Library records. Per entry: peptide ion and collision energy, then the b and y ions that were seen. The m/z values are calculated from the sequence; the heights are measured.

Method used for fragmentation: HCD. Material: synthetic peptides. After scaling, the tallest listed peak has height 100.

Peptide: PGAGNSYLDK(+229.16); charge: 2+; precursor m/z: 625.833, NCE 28
155.081 33 "b2", 226.119 34 "b3", 283.140 20 "b4", 376.276 97 "y1", 397.183 31 "b5",
484.215 15 "b6", 491.303 94 "y2", 548.795 24 "y8^2", 577.306 12 "y9^2", 604.387 100 "y3",
647.278 15 "b7", 760.362 8 "b8", 767.450 77 "y4", 854.482 47 "y5", 875.389 15 "b9",
968.525 13 "y6", 1025.547 18 "y7", 1096.584 15 "y8", 1153.605 8 "y9"

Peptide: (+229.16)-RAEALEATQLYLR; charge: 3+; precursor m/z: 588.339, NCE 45
175.119 100 "y1", 193.639 22 "b1^2", 229.158 5 "b2^2", 288.203 22 "y2", 293.679 96 "b3^2",
329.198 36 "b4^2", 385.740 28 "b5^2", 386.271 6 "b1", 450.261 74 "b6^2", 451.266 42 "y3",
457.308 4 "b2", 485.780 35 "b7^2", 536.303 17 "b8^2", 564.350 37 "y4", 586.351 41 "b3",
600.333 14 "b9^2", 657.388 32 "b4", 692.409 24 "y5", 770.472 16 "b5", 793.457 25 "y6",
864.494 26 "y7", 899.515 30 "b6", 970.552 8 "b7", 993.536 14 "y8", 1071.600 7 "b8",
1106.620 4 "y9", 1177.658 4 "y10", 1199.658 5 "b9", 1377.737 2 "y12"

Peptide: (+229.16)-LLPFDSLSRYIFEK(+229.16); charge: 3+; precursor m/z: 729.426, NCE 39
343.254 78 "b1", 376.276 26 "y1", 456.338 74 "b2", 505.318 13 "y2", 542.821 3 "y6^2",
553.391 1 "b3", 586.337 3 "y7^2", 629.871 13 "b9^2", 642.879 2 "y8^2", 652.387 27 "y3",
686.395 100 "y9^2", 700.460 4 "b4", 743.909 4 "y10^2", 765.471 13 "y4", 767.945 2 "b11^2",
815.486 31 "b5", 817.443 3 "y11^2", 841.479 2 "b12^2", 865.969 50 "y12^2", 902.518 7 "b6",
906.001 5 "b13^2", 922.511 18 "y13^2", 928.534 12 "y5"

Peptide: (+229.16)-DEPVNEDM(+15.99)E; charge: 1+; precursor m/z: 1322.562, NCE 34
295.096 2 "y2", 345.197 54 "b1", 410.123 2 "y3", 474.240 100 "b2", 571.292 29 "b3",
653.208 1 "y5", 670.361 37 "b4", 784.404 25 "b5", 849.329 4 "y7", 913.446 17 "b6",
1028.473 43 "b7", 1175.509 1 "b8"

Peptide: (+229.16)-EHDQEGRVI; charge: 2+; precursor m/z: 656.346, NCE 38
231.170 9 "y2", 359.213 56 "b1", 370.182 11 "b4^2", 434.704 22 "b5^2", 444.293 57 "y4",
463.214 14 "b6^2", 496.272 24 "b2", 541.265 92 "b7^2", 611.299 100 "b3", 701.394 89 "y6",
739.357 12 "b4", 816.421 14 "y7", 868.400 31 "b5", 925.421 12 "b6", 953.480 54 "y8"

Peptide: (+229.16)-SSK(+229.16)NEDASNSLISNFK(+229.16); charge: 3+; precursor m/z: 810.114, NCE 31
317.202 3 "b1", 376.276 31 "y1", 381.250 3 "b3^2", 404.234 1 "b2", 438.271 5 "b4^2",
502.792 12 "b5^2", 523.344 19 "y2", 560.306 99 "b6^2", 595.825 15 "b7^2", 637.387 24 "y3",
639.341 16 "b8^2", 696.362 32 "b9^2", 724.419 100 "y4", 739.878 73 "b10^2", 796.420 86 "b11^2",
837.503 58 "y5", 852.962 64 "b12^2", 896.478 20 "b13^2", 950.587 14 "y6", 953.500 14 "b14^2",
1013.055 4 "y14^2", 1027.034 7 "b15^2", 1037.619 14 "y7", 1056.571 4 "y15^2", 1119.605 8 "b6",
1151.662 7 "y8", 1190.642 3 "b7", 1238.694 5 "y9", 1277.674 3 "b8", 1309.731 22 "y10",
1391.717 4 "b9", 1424.758 3 "y11", 1591.833 1 "b11", 1704.917 1 "b12"

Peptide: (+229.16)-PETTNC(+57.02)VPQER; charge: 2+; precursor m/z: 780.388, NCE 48
175.119 100 "y1", 304.162 10 "y2", 456.266 56 "b2", 529.273 59 "y4", 557.313 33 "b3",
628.341 15 "y5", 658.361 32 "b4", 772.404 47 "b5", 788.372 6 "y6", 902.415 6 "y7",
932.435 24 "b6", 1104.510 5 "y9"

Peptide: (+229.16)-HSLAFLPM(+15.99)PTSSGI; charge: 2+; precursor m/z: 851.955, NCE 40
132.102 3 "y1", 189.123 9 "y2", 276.155 5 "y3", 363.187 4 "y4", 367.229 24 "b1",
454.261 29 "b2", 464.235 2 "y5", 498.297 2 "b7^2", 561.288 21 "y6", 567.345 39 "b3",
638.382 100 "b4", 785.451 99 "b5", 898.535 51 "b6", 995.588 3 "b7", 1142.623 3 "b8"

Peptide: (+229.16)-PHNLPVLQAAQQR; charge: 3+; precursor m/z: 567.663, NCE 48
175.119 24 "y1", 232.645 34 "b2^2", 287.159 1 "y5^2", 289.666 100 "b3^2", 303.178 6 "y2",
327.223 3 "b1", 346.208 19 "b4^2", 394.734 3 "b5^2", 431.236 4 "y3", 464.282 58 "b2",
502.273 9 "y4", 562.333 2 "y10^2", 573.310 16 "y5", 578.325 54 "b3", 691.409 18 "b4",
701.369 12 "y6", 788.462 2 "b5", 814.453 11 "y7", 887.530 1 "b6", 913.521 3 "y8",
1010.574 4 "y9"

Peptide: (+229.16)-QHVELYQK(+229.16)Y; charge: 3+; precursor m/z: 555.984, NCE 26
182.081 3 "y1", 248.147 9 "b2^2", 297.682 16 "b3^2", 334.202 3 "y3^2", 358.229 3 "b1",
362.203 100 "b4^2", 415.734 6 "y4^2", 418.745 92 "b5^2", 472.276 2 "y5^2", 495.288 46 "b2",
500.277 20 "b6^2", 536.797 1 "y6^2", 539.339 57 "y2", 564.306 19 "b7^2", 594.356 13 "b3",
667.398 63 "y3", 723.399 25 "b4", 830.461 54 "y4", 836.483 22 "b5", 943.545 21 "y5",
999.546 8 "b6", 1072.588 16 "y6"

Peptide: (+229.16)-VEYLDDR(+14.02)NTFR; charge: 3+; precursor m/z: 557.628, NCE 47
175.119 81 "y1", 322.187 17 "y2", 329.239 41 "b1", 354.201 38 "y5^2", 411.714 45 "y6^2",
423.235 15 "y3", 458.281 100 "b2", 537.278 33 "y4", 607.302 2 "y9^2", 621.345 37 "b3",
624.825 3 "b8^2", 734.429 4 "b4", 849.456 14 "b5", 964.482 6 "b6"